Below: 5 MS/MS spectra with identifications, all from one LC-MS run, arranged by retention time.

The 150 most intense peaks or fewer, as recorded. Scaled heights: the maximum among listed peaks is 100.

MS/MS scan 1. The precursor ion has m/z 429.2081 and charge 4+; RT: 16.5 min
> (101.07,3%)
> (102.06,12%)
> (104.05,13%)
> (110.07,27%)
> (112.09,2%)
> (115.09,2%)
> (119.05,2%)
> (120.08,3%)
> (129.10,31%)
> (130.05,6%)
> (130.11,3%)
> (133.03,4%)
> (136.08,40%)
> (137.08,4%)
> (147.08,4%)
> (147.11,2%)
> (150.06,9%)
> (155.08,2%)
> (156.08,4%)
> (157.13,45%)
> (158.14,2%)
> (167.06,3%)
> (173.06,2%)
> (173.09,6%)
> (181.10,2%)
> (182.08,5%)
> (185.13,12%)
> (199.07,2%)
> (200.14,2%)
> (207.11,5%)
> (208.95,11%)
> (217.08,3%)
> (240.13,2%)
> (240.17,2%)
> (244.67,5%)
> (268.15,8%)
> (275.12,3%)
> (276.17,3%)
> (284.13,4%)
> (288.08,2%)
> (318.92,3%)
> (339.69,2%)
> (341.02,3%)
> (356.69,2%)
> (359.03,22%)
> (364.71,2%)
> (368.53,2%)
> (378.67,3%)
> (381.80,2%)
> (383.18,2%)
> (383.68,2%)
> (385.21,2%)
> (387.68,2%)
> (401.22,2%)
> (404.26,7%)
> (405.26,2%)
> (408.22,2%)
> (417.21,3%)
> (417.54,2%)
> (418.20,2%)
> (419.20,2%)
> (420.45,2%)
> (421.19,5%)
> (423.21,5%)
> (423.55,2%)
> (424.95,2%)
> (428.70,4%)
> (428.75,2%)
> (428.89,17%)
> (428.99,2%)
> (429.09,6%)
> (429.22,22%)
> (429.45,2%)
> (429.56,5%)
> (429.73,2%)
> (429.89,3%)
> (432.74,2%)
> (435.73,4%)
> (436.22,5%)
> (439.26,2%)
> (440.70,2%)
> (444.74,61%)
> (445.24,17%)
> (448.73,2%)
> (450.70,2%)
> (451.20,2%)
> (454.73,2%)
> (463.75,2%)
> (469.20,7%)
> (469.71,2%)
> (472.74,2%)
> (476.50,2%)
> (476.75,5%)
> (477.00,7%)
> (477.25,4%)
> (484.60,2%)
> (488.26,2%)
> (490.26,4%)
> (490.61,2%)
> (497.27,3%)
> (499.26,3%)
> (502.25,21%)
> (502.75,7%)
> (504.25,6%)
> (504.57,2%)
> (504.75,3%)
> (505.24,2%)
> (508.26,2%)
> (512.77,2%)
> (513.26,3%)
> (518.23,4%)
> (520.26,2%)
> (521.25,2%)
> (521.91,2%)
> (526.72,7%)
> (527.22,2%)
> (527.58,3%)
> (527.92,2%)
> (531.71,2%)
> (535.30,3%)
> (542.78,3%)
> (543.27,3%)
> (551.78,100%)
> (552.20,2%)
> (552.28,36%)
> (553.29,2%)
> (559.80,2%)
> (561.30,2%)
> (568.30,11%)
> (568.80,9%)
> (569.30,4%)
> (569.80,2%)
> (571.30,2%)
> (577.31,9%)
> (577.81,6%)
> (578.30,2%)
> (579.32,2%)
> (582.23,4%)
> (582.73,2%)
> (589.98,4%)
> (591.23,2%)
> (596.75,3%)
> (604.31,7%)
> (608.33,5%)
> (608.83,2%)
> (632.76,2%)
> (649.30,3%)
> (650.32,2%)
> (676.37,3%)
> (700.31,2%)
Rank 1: KKIYEDGDDDMKRT
Chance of being right: 99%
Modified residues: none
Peptide ends: one end was not made by the enzyme
Order not fixed by the main ion series: I3-Y4, R13-T14
Interpreted peaks: 102.06 (y1-18); 104.05 (imm(M)); 112.09 (imm(R-17)); 129.10 (b2^2); 136.08 (imm(Y)); 137.08 (imm(Y) M+1); 240.17 (b2-17); 268.15 (y4^2); 276.17 (y2); 288.08 (internal-DGD); 383.18 (y6^2); 383.68 (y6^2 M+1); 404.26 (y3); 405.26 (y3 M+1); 424.95 (parent-17^4); 440.70 (y7^2); 469.20 (y8^2); 469.71 (y8^2 M+1); 526.72 (y9^2); 527.22 (y9^2 M+1); 535.30 (y4); 582.23 (y10-18^2); 582.73 (y10-18^2 M+1); 591.23 (y10^2); 650.32 (y5)

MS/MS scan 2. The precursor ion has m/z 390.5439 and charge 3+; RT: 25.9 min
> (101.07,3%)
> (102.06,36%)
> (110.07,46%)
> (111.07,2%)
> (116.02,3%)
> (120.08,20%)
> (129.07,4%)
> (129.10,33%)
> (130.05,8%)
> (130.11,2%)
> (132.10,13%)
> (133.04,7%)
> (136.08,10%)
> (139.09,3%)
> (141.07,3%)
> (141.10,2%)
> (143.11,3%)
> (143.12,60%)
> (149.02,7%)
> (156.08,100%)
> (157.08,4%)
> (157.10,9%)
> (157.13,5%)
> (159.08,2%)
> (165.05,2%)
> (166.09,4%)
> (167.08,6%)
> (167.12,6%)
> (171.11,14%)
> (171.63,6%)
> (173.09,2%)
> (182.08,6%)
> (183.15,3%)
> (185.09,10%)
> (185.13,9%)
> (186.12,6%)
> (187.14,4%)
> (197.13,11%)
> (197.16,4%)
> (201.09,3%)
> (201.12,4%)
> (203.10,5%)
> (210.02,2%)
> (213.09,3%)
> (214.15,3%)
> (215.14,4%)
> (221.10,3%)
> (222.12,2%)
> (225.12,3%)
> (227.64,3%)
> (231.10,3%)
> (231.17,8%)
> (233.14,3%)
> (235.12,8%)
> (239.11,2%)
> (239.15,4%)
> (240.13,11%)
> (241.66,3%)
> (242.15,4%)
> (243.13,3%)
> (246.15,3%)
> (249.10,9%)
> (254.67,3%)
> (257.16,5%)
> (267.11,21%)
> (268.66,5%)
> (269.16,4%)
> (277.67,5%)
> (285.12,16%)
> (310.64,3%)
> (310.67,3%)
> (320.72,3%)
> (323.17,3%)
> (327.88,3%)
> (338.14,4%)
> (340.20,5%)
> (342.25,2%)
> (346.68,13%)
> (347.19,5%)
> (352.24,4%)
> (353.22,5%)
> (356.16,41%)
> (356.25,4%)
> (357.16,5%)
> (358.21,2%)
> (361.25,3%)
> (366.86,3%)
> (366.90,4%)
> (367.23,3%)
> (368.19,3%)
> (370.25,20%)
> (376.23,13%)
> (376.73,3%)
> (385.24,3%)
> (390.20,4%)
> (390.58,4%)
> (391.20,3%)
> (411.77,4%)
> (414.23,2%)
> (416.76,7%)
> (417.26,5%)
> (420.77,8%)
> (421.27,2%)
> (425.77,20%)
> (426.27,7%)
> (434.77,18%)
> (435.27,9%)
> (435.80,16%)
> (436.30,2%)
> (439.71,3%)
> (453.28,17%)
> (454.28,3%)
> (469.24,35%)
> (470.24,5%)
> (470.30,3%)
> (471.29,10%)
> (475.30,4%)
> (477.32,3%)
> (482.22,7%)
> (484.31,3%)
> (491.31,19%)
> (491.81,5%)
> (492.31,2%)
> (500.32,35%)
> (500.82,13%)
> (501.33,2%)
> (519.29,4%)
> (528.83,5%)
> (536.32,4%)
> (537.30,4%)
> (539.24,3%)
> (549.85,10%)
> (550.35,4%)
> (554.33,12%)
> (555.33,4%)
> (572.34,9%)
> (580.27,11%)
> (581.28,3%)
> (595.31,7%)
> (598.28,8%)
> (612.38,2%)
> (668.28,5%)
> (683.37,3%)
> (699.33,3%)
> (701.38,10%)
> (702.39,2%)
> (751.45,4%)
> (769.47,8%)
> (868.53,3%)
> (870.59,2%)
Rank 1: KQITTELAEH
Chance of being right: 99%
Modified residues: none
Peptide ends: one end was not made by the enzyme
Order not fixed by the main ion series: K1-Q2
Interpreted peaks: 101.07 (imm(Q)); 102.06 (imm(E)); 110.07 (imm(H)); 111.07 (imm(H) M+1); 120.08 (b2-18^2); 156.08 (y1); 157.08 (y1 M+1); 157.13 (internal-LA-28); 173.09 (internal-AE-28); 185.09 (internal-TT-18); 185.13 (internal-LA); 187.14 (internal-IT-28); 197.13 (internal-IT-18); 201.09 (internal-AE); 203.10 (internal-TT); 213.09 (internal-TE-18); 214.15 (internal-QI-28); 215.14 (internal-IT); 225.12 (internal-EL-18); 227.64 (b4-17^2); 231.10 (internal-TE); 235.12 (y4^2); 239.15 (b2-18); 240.13 (b2-17); 242.15 (internal-QI); 243.13 (internal-EL); 257.16 (b2); 267.11 (y2-18); 277.67 (b5-18^2); 285.12 (y2); 338.14 (y3-18); 342.25 (a3); 352.24 (b3-18); 353.22 (b3-17); 356.16 (y3); 357.16 (y3 M+1); 370.25 (b3); 453.28 (b4-18); 469.24 (y4); 470.24 (y4 M+1); 471.29 (b4); 554.33 (b5-18); 555.33 (b5-18 M+1); 572.34 (b5); 580.27 (y5-18); 581.28 (y5-18 M+1); 598.28 (y5); 683.37 (b6-18); 699.33 (y6); 701.38 (b6)

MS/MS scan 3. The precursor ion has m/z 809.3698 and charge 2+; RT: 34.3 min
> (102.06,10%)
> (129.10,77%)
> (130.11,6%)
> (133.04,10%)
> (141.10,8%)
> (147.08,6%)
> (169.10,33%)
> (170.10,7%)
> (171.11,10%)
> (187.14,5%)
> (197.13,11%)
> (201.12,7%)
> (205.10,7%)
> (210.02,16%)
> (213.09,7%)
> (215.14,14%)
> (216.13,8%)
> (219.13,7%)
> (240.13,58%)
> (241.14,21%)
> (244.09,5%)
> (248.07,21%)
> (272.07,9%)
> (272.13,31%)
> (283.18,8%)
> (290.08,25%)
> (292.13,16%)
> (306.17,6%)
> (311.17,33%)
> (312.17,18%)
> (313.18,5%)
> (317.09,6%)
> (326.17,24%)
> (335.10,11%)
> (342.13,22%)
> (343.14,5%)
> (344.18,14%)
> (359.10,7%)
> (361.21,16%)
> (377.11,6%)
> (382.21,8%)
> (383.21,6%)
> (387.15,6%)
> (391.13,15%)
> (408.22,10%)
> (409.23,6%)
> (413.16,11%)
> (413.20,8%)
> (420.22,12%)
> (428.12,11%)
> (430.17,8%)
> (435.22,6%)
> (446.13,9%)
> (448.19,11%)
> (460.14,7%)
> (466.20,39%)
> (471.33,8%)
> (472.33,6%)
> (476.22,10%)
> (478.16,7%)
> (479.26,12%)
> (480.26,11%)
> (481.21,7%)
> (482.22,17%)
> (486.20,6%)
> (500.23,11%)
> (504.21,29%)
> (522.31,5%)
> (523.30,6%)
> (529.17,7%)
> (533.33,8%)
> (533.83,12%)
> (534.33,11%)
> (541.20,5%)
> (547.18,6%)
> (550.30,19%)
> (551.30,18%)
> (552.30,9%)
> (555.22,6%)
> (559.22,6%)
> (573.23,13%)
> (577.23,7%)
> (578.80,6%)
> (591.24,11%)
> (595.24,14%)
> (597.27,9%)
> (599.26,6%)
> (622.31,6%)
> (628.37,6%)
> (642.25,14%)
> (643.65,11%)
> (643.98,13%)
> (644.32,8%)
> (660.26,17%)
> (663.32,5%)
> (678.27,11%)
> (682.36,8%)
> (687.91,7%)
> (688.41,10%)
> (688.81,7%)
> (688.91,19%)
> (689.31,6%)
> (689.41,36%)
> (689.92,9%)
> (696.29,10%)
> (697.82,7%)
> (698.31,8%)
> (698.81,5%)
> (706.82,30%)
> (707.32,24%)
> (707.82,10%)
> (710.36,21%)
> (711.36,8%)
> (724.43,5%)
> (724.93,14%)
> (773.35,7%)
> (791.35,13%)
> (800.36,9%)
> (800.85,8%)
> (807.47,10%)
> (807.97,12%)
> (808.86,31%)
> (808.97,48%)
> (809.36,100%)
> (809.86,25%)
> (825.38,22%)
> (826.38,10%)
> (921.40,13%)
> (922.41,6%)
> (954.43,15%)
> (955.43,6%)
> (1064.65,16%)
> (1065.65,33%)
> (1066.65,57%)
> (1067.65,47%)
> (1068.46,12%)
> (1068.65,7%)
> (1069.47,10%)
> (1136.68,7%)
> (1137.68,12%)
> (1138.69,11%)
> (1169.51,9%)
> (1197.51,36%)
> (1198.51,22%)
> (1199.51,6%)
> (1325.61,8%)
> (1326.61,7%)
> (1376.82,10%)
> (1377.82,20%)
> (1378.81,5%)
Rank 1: RDPNNIDENEKSW selected as M+1
Chance of being right: 99%
Modified residues: none
Order not fixed by the main ion series: R1-D2, P3-N5, N9-E10
Interpreted peaks: 102.06 (imm(E)); 205.10 (y1); 272.13 (b2); 292.13 (y2); 420.22 (y3); 597.27 (b5); 599.26 (b10^2); 682.36 (a6); 697.82 (b12-18^2); 698.31 (b12-17^2); 706.82 (b12^2); 707.32 (b12^2 M+1); 707.82 (b12^2 M+2); 710.36 (b6); 711.36 (b6 M+1); 800.36 (parent-17^2); 825.38 (b7); 826.38 (b7 M+1); 954.43 (b8); 955.43 (b8 M+1); 1169.51 (a10); 1197.51 (b10); 1198.51 (b10 M+1); 1199.51 (b10 M+2); 1325.61 (b11); 1326.61 (b11 M+1)

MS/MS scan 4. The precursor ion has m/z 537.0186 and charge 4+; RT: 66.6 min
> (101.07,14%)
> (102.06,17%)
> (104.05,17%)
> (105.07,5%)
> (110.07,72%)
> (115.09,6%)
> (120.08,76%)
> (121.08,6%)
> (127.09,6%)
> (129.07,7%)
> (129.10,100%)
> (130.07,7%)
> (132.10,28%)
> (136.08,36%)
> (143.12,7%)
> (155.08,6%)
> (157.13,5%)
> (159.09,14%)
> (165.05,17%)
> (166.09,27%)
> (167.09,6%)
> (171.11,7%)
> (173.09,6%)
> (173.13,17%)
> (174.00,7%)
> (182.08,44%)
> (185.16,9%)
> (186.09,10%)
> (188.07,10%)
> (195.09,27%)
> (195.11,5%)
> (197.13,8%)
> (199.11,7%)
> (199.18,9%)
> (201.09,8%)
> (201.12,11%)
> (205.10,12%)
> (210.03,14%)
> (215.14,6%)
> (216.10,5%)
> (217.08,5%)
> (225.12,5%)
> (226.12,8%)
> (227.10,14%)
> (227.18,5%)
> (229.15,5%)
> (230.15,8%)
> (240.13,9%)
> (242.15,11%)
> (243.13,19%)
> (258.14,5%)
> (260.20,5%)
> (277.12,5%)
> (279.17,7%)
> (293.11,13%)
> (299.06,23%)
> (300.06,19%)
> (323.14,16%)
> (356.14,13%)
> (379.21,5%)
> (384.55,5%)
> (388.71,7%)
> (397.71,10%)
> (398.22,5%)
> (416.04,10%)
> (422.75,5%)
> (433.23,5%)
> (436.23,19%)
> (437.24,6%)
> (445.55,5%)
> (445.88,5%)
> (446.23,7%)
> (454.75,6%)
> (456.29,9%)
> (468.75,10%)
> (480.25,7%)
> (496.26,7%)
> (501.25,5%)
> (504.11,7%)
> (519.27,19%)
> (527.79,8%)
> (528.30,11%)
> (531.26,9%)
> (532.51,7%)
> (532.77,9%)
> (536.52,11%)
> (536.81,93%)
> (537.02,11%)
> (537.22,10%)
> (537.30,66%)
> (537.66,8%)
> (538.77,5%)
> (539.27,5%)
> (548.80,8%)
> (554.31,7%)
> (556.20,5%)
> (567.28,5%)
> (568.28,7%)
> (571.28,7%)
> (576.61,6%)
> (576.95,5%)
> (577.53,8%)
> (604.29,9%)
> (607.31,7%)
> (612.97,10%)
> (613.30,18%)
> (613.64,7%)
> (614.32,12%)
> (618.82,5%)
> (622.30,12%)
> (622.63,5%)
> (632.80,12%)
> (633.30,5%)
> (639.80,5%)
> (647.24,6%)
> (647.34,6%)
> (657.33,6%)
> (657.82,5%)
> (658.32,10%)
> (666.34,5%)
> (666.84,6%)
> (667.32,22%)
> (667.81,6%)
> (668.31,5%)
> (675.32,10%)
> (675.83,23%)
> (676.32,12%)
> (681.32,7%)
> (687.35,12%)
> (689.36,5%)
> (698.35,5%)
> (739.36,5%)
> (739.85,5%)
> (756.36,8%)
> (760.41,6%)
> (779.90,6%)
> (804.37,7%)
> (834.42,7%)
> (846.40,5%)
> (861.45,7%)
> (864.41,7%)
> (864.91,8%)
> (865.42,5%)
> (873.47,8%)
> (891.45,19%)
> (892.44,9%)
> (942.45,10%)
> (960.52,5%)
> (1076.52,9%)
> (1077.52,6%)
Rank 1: HGQLTKEAAMGQGFDRHLF selected as M+2
Chance of being right: 99%
Modified residues: none
Order not fixed by the main ion series: H1-G2, T5-K6, G11-Q12, D15-R16
Interpreted peaks: 101.07 (imm(Q)); 102.06 (imm(E)); 104.05 (imm(M)); 110.07 (imm(H)); 120.08 (imm(F)); 121.08 (imm(F) M+1); 166.09 (y1); 167.09 (y1 M+1); 195.09 (b2); 279.17 (y2); 323.14 (b3); 388.71 (b7-18^2); 397.71 (b7^2); 398.22 (y3-18); 433.23 (b8^2); 436.23 (b4); 437.24 (b4 M+1); 446.23 (y7^2); 468.75 (b9^2); 501.25 (y8-18^2); 519.27 (b5-18); 538.77 (y9^2); 539.27 (y9^2 M+1); 576.61 (b16^3); 576.95 (b16^3 M+1); 604.29 (y10^2); 622.30 (b17^3); 622.63 (b17^3 M+1); 639.80 (y11^2); 675.32 (y12^2); 675.83 (y12^2 M+1); 687.35 (y5); 739.85 (y13^2); 834.42 (y6); 864.41 (b16^2); 864.91 (b16^2 M+1); 891.45 (y7); 1076.52 (y9); 1077.52 (y9 M+1)

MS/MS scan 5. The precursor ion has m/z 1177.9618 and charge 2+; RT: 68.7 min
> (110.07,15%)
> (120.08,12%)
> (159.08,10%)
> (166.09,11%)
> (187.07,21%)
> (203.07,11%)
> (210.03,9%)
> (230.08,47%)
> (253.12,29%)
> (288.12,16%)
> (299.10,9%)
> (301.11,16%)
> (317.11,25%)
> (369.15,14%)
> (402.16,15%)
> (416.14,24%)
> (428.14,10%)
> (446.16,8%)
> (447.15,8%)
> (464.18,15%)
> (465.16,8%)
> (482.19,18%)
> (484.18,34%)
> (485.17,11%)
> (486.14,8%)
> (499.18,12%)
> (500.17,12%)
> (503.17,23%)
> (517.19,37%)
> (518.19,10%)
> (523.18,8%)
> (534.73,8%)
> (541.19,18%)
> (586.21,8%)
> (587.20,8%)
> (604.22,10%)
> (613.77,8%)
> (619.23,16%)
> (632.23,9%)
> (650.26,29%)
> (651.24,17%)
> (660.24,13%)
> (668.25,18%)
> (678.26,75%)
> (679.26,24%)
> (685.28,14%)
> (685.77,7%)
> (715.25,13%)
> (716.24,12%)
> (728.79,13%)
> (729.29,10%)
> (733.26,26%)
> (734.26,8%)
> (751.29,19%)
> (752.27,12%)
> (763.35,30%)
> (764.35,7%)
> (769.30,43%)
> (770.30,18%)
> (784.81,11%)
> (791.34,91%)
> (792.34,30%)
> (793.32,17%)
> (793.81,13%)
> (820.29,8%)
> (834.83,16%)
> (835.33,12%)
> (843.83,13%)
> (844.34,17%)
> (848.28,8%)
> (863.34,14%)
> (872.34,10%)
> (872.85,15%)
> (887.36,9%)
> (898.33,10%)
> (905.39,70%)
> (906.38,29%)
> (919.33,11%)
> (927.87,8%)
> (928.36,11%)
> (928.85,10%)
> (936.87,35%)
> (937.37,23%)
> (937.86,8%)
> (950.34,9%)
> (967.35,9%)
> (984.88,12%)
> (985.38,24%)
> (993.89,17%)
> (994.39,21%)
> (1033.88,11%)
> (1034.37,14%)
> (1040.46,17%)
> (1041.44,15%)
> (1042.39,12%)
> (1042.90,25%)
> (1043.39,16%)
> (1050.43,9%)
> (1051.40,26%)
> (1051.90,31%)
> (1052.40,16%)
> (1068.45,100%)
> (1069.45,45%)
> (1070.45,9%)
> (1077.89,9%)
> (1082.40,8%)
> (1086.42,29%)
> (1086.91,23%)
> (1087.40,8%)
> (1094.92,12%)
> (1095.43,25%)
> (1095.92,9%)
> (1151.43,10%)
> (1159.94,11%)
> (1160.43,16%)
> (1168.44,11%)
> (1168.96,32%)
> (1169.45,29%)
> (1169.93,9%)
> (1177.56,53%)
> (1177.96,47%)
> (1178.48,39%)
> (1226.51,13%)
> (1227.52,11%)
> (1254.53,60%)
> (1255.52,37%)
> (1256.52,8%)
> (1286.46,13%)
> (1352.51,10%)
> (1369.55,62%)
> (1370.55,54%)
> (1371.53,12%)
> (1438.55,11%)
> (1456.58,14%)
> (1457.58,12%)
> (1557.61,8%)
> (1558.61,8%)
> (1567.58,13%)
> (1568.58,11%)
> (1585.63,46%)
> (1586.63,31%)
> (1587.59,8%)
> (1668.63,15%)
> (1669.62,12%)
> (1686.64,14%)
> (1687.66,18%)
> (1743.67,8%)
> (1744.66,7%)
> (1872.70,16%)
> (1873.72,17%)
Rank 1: SGSHDGHINYWDSETGENDSF selected as M+1
Chance of being right: 99%
Modified residues: none
Order not fixed by the main ion series: S1-H4
Interpreted peaks: 110.07 (imm(H)); 120.08 (imm(F)); 159.08 (internal-TG); 166.09 (y1); 187.07 (internal-GE); 203.07 (internal-DS); 230.08 (internal-ND); 253.12 (y2); 288.12 (internal-ETG); 299.10 (internal-NDS-18); 301.11 (internal-GEN); 317.11 (internal-NDS); 369.15 (b4); 402.16 (internal-TGEN); 416.14 (internal-GEND); 464.18 (y4-18); 465.16 (y4-17); 482.19 (y4); 484.18 (b5); 518.19 (internal-WDSE); 523.18 (b6-18); 534.73 (b10^2); 541.19 (b6); 650.26 (a7); 660.24 (b7-18); 668.25 (y6); 678.26 (b7); 679.26 (b7 M+1); 685.28 (b12^2); 685.77 (b12^2 M+1); 728.79 (b13^2); 729.29 (b13^2 M+1); 751.29 (y7-18); 752.27 (y7-17); 763.35 (a8); 764.35 (a8 M+1); 769.30 (y7); 770.30 (y7 M+1); 784.81 (b14-17^2); 791.34 (b8); 792.34 (b8 M+1); 793.32 (b14^2); 793.81 (b14^2 M+1); 834.83 (b15-18^2); 835.33 (b15-18^2 M+1); 843.83 (b15^2); 863.34 (b16-18^2); 872.34 (b16^2); 872.85 (b16^2 M+1); 887.36 (b9-18); 898.33 (y8); 905.39 (b9); 906.38 (b9 M+1); 927.87 (b17-18^2); 928.36 (b17-17^2); 936.87 (b17^2); 937.37 (b17^2 M+1); 937.86 (b17^2 M+2); 967.35 (y9-18); 984.88 (b18-18^2); 985.38 (y9); 993.89 (b18^2); 994.39 (b18^2 M+1); 1040.46 (a10); 1042.39 (b19-18^2); 1042.90 (b19-17^2); 1043.39 (b19-17^2 M+1); 1050.43 (b10-18); 1051.40 (b19^2); 1051.90 (b19^2 M+1); 1052.40 (b19^2 M+2); 1068.45 (b10); 1069.45 (b10 M+1); 1070.45 (b10 M+2); 1082.40 (y10-18); 1086.42 (b20-17^2); 1086.91 (b20-17^2 M+1); 1094.92 (b20^2); 1168.44 (parent-18^2); 1168.96 (parent-17^2); 1169.45 (parent-17^2 M+1); 1254.53 (b11); 1255.52 (b11 M+1); 1256.52 (b11 M+2); 1286.46 (y11); 1352.51 (b12-17); 1369.55 (b12); 1370.55 (b12 M+1); 1456.58 (b13); 1457.58 (b13 M+1); 1585.63 (b14); 1586.63 (b14 M+1); 1668.63 (b15-18); 1743.67 (b16)

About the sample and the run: In terms of species, the sample is from Homo sapiens. Sarkosyl-insoluble filaments, HFIP disassembly, urea, reduction/alkylation, chymotrypsin digestion, STAGE-tip fractionation (5-60% MeCN), nanoLC C18, Q Exactive Plus, DDA top15. Recorded for this sample: material: prefrontal cortex, sarkosyl-insoluble filament extract; clinical group: FTLD-TDP type C; extract: sarkosyl-insoluble, chymotrypsin digest; fraction: 1. The proteins underwent chymotrypsin digestion. The spectra come from Q Exactive Plus, and fragmentation was by HCD.